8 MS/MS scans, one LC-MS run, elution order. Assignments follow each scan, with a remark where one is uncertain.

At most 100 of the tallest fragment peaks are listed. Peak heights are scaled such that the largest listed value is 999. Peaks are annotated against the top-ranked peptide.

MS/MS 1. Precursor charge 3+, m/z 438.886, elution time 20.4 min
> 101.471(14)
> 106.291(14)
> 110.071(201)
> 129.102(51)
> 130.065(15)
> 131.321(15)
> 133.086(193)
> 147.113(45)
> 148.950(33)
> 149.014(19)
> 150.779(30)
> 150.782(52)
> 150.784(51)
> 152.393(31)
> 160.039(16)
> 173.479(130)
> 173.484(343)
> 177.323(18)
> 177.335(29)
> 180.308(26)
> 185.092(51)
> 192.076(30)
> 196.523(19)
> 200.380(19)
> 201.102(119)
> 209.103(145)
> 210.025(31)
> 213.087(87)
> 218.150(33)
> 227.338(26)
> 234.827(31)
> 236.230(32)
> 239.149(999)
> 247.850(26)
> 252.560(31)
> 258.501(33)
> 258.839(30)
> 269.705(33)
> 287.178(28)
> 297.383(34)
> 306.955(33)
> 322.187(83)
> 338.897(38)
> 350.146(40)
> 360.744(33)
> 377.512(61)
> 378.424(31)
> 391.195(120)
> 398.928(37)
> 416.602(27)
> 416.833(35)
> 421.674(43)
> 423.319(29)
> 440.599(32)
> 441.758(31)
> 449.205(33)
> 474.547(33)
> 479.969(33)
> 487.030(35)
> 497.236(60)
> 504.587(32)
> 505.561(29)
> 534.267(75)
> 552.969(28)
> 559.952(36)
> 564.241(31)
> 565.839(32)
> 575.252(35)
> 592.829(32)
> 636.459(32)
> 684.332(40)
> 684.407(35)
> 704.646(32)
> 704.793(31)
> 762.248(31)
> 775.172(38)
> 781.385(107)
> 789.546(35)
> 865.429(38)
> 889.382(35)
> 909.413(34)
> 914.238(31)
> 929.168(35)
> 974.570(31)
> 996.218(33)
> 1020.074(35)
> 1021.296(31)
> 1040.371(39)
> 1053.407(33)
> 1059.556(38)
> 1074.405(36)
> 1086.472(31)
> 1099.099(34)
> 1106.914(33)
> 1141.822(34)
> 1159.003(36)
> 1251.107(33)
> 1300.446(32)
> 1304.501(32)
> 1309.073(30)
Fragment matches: 147.113 y1; 218.150 y2; 684.332 y6; 781.385 y7; 391.195 y7²⁺; 497.236 y9²⁺; 377.512 y10³⁺; 322.187 b3; 534.267 b5; 129.102 y1-H2O; 110.071 H immonium
Proposed peptide: LAHPDPEEHAAK
Estimated confidence: 90%
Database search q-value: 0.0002 | Observed mass: 1313.636 Da | Stretches of unproven order: L1-A2, P4-D5, E7-A10

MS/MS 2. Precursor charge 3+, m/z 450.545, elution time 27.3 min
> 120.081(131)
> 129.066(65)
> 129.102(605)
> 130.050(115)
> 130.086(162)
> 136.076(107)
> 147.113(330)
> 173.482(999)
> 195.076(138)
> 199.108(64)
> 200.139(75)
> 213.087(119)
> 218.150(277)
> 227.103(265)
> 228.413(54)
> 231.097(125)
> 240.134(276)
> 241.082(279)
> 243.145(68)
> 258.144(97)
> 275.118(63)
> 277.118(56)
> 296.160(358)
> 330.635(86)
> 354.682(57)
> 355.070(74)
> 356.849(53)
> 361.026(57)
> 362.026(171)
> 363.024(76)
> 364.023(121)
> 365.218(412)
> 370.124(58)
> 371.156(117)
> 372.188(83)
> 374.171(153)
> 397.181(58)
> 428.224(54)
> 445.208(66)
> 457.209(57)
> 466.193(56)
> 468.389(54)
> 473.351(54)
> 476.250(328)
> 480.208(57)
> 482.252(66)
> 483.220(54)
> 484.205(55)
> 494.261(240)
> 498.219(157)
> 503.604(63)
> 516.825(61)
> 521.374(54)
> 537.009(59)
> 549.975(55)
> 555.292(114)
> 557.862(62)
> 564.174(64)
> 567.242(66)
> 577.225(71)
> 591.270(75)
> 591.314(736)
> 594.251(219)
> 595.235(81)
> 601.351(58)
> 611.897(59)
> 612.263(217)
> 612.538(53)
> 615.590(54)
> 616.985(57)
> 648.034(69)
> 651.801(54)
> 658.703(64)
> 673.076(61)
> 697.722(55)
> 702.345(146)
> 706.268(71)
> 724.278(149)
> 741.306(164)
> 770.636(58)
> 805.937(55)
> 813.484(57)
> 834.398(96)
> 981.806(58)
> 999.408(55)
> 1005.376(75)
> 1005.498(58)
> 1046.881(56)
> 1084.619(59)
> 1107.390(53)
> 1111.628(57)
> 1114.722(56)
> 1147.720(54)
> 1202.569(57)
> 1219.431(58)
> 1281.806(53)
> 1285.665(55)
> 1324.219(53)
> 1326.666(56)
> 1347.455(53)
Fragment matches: 147.113 y1; 218.150 y2; 365.218 y3; 494.261 y4; 591.314 y5; 296.160 y5²⁺; 834.398 y7; 129.102 y1-H2O; 130.086 y1-NH3; 200.139 y2-H2O; 476.250 y4-H2O; 702.345 y6-H2O; 1202.569 y10-H2O; 241.082 b2-H2O; 370.124 b3-H2O; 498.219 b4-H2O; 612.263 b5-H2O; 741.306 b6-H2O; 371.156 b6-H2O²⁺; 484.205 b8-H2O²⁺; 231.097 a2; 372.188 int EKN; 374.171 int PEF; 445.208 int PEFA; 120.081 F immonium
Proposed peptide: EEEKNEPEFAK
Estimated confidence: 99%
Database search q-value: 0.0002 | Observed mass: 1348.613 Da | Stretches of unproven order: E1-K4, N5-E6

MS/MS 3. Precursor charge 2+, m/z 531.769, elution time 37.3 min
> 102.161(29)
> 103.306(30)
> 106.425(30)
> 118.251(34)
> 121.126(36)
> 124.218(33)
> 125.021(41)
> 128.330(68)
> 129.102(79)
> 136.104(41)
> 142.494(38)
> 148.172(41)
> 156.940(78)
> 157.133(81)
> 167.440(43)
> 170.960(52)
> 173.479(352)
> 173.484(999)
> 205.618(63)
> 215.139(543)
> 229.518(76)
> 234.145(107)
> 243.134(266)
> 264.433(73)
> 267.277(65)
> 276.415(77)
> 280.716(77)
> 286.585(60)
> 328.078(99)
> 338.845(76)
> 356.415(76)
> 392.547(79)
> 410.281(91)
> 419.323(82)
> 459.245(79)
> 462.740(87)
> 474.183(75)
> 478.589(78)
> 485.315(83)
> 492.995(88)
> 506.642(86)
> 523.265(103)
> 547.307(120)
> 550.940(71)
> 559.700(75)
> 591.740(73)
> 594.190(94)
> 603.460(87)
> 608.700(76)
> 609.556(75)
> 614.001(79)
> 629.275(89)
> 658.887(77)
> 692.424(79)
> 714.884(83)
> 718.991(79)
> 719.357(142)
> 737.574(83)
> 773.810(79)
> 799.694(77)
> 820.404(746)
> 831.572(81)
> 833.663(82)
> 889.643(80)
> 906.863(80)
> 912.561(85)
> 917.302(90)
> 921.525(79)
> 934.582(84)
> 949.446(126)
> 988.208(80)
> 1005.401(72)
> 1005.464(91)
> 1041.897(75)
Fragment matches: 234.145 y2; 547.307 y5; 719.357 y7; 820.404 y8; 949.446 y9; 243.134 b2; 129.102 y1-H2O; 215.139 a2
Proposed peptide: LETGDLAESK
Estimated confidence: 99%
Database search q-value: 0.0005 | Protein: Uncharacterized protein (CHLRE_17g734516v5, A8IW48) | Observed mass: 1061.523 Da | Stretches of unproven order: G4-D5, L6-E8, S9-K10

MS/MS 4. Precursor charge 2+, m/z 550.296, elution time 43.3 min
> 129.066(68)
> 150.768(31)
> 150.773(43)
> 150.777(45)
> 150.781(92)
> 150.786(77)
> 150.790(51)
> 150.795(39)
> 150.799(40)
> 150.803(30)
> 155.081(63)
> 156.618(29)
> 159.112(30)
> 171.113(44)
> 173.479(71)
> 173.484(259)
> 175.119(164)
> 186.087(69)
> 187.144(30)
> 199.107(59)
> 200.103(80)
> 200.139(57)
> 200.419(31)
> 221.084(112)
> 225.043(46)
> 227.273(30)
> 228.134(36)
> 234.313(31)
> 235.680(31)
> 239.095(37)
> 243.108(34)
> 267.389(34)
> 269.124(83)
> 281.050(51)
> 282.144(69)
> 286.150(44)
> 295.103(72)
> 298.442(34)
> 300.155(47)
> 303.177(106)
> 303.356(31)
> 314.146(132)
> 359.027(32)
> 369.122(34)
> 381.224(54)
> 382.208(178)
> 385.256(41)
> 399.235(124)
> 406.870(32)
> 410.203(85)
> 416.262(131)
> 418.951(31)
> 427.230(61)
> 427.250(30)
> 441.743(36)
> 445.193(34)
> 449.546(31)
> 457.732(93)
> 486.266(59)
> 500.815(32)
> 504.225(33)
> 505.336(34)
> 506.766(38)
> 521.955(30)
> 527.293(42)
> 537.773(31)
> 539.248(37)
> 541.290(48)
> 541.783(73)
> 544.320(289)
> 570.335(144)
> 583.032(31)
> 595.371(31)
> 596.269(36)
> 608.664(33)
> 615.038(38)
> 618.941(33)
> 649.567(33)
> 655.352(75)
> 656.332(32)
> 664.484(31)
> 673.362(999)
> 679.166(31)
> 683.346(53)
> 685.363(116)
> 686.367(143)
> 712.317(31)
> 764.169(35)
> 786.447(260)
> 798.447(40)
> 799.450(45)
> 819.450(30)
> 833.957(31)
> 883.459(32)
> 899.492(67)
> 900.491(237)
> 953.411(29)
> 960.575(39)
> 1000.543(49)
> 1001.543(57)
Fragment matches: 175.119 y1; 303.177 y2; 416.262 y3; 544.320 y4; 673.362 y5; 786.447 y6; 900.491 y7; 486.266 y8²⁺; 129.066 b2; 200.103 b3; 314.146 b4; 427.230 b5; 286.150 y2-NH3; 399.235 y3-NH3; 527.293 y4-NH3; 655.352 y5-H2O; 656.332 y5-NH3; 883.459 y7-NH3; 441.743 y7-H2O²⁺; 410.203 b5-NH3; 539.248 b6-NH3; 541.290 parent-H2O²⁺; 541.783 parent-NH3²⁺; 186.087 int AN; 200.139 int NI-CO; 228.134 int NI; 243.108 int GAN
Proposed peptide: AGANIEQLQR
Estimated confidence: 99%
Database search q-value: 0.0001 | Protein: K Homology domain-containing protein (CHLRE_16g672750v5, A8J3F8) | Observed mass: 1098.577 Da | Stretches of unproven order: A1-G2

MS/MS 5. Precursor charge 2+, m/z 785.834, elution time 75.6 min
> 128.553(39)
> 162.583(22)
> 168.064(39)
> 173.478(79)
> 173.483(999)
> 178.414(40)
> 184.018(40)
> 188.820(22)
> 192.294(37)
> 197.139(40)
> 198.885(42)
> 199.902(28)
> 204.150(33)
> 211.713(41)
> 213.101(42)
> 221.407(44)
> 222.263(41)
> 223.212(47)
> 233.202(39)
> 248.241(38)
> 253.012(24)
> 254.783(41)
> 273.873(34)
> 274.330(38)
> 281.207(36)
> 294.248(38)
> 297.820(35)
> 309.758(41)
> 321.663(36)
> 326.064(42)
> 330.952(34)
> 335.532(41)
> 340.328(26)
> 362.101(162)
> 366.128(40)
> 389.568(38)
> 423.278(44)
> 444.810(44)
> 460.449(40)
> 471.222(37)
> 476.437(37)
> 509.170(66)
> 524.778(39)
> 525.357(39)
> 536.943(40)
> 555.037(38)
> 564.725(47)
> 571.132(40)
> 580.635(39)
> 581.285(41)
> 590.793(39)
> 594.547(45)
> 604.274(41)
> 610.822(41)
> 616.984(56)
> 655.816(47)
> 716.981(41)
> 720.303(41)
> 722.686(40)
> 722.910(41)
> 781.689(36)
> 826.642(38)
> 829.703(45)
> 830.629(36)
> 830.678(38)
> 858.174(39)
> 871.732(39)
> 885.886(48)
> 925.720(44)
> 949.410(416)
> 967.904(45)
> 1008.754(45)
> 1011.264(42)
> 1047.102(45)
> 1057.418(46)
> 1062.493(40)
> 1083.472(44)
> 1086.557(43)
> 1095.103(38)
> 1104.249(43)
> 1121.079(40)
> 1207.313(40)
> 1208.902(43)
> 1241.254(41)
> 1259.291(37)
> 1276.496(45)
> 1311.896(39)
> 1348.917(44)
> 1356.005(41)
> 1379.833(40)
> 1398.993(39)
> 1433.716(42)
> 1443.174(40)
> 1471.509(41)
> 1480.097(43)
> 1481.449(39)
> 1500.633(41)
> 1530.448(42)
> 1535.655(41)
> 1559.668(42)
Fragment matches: 949.410 y9; 1062.493 y10; 362.101 b3; 509.170 b4
Proposed peptide: DDMFLPTGTDESDK
Estimated confidence: 60%
Observed mass: 1569.653 Da

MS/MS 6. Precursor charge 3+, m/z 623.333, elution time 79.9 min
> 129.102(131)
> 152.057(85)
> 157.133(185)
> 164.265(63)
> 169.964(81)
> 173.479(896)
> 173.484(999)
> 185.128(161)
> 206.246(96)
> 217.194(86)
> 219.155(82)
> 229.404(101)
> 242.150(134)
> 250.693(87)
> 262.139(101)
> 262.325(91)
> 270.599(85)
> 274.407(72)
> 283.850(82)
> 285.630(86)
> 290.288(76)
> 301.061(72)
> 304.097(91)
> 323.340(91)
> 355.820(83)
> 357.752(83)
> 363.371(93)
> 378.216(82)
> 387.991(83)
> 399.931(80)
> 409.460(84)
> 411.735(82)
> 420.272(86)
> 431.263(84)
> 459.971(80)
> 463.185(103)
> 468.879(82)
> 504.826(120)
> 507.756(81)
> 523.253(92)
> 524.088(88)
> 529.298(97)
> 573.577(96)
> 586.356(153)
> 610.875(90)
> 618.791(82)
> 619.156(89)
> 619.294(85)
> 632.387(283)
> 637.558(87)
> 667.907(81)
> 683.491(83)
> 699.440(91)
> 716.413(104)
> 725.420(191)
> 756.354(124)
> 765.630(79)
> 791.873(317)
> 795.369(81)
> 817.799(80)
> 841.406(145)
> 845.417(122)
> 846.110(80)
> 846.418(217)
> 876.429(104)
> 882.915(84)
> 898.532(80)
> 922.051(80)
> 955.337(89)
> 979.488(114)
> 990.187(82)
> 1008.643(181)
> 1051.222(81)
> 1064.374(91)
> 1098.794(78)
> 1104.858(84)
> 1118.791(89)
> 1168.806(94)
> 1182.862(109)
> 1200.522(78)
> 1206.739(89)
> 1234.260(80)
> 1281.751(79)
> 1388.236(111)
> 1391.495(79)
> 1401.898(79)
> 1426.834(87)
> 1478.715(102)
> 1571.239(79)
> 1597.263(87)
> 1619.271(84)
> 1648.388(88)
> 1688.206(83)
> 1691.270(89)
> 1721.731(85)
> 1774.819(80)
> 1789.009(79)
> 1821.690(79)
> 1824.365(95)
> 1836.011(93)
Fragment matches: 586.356 y5; 699.440 y6; 1008.643 y9; 504.826 y9²⁺; 632.387 y12²⁺; 667.907 y13²⁺; 725.420 y14²⁺; 129.102 y1-H2O; 716.413 y14-H2O²⁺
Proposed peptide: ETGMDAPGTPLVLPVDKK
Estimated confidence: 90%
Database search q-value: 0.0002 | Protein: Glucosamine/galactosamine-6-phosphate isomerase domain-containing protein (CHLRE_08g370650v5, A0A2K3DH97) | Observed mass: 1866.977 Da | Stretches of unproven order: E1-M4, P7-T9, P10-V12, P14-K18

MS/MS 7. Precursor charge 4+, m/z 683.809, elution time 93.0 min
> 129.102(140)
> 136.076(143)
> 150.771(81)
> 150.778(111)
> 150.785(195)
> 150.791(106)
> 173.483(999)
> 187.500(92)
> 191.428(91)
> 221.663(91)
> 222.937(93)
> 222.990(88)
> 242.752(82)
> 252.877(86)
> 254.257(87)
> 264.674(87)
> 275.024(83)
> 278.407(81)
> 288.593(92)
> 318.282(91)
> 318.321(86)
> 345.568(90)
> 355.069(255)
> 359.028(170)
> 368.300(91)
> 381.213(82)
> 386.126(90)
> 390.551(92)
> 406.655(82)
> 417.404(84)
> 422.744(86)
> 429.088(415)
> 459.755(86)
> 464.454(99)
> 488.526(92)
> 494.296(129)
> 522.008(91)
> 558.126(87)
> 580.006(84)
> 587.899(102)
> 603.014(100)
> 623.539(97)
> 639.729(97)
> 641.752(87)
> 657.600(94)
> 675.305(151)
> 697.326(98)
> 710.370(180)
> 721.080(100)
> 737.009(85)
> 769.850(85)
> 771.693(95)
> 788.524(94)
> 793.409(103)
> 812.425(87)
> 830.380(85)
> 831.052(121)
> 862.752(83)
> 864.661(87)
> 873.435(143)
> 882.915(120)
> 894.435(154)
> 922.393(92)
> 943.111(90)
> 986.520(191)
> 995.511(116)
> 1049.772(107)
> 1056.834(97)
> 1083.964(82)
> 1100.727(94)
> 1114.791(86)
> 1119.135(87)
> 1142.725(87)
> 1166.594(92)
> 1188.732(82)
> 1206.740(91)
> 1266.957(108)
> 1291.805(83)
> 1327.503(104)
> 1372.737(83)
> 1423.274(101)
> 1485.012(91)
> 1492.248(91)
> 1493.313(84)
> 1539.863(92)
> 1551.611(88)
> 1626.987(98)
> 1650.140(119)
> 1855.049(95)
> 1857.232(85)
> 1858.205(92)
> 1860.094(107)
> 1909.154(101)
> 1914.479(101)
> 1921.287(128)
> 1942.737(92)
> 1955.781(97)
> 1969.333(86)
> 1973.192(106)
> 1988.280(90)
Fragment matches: 381.213 y3; 494.296 y4; 710.370 y6; 873.435 y7; 986.520 y8; 793.409 y13²⁺; 894.435 y15²⁺; 830.380 y20³⁺; 129.102 y1-H2O; 136.076 Y immonium
Proposed peptide: ENC[+57.0215]QHFEDSDENKLIYTDIFSK
Estimated confidence: 90%
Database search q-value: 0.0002 | Protein: ADP-ribosylation factor-like protein 2-binding protein (CHLRE_19g751247v5, A0A2K3CNH1) | Observed mass: 2731.207 Da | Stretches of unproven order: E1-N2, C3-E7, D8-S9, D10-L14, T17-D18, F20-K22

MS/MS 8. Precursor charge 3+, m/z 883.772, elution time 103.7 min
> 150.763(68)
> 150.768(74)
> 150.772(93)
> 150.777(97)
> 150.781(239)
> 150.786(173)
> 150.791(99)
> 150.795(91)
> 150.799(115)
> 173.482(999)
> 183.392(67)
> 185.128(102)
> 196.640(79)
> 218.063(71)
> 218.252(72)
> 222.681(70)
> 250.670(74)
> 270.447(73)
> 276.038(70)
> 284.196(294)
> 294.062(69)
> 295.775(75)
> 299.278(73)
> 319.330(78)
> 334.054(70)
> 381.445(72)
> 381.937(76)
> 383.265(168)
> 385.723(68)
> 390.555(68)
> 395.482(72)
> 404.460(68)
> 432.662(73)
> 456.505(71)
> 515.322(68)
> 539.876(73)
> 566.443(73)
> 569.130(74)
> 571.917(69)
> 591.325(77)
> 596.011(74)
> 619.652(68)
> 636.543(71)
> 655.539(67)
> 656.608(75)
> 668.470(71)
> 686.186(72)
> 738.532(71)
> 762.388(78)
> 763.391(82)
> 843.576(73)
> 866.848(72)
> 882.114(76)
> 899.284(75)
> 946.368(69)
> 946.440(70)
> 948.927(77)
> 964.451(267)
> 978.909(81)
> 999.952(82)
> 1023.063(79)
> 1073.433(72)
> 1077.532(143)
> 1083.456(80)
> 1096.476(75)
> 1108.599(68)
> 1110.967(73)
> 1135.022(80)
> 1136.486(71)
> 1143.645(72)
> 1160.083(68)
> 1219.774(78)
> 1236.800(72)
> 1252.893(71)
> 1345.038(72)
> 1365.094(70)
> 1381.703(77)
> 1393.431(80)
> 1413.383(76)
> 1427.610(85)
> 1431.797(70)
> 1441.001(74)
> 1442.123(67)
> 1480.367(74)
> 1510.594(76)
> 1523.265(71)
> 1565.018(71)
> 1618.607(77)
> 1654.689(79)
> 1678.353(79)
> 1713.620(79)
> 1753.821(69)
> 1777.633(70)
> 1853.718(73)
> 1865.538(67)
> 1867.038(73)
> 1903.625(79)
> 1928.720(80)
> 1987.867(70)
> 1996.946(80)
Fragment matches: 591.325 y5; 762.388 y7; 964.451 y9; 1077.532 y10; 185.128 b2; 284.196 b3; 383.265 b4; 946.440 y9-H2O
Proposed peptide: ALVVPTAPGDC[+57.0215]FSTGVISDGNPYGVR
Estimated confidence: 90%
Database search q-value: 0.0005 | Protein: malate dehydrogenase (NADP(+)) (NADP-mdh, Q9FNS5) | Observed mass: 2648.294 Da | Stretches of unproven order: A1-L2, P5-V16, S18-D19, G20-N21, P22-R26

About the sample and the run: The sample derives from Chlamydomonas reinhardtii. Conditions of this sample: material: soluble secretome of mating gametes; extract: SDS-PAGE gel slice, tryptic digest. The enzyme used for digestion was trypsin. Instrument: Orbitrap Fusion (fragmentation by HCD).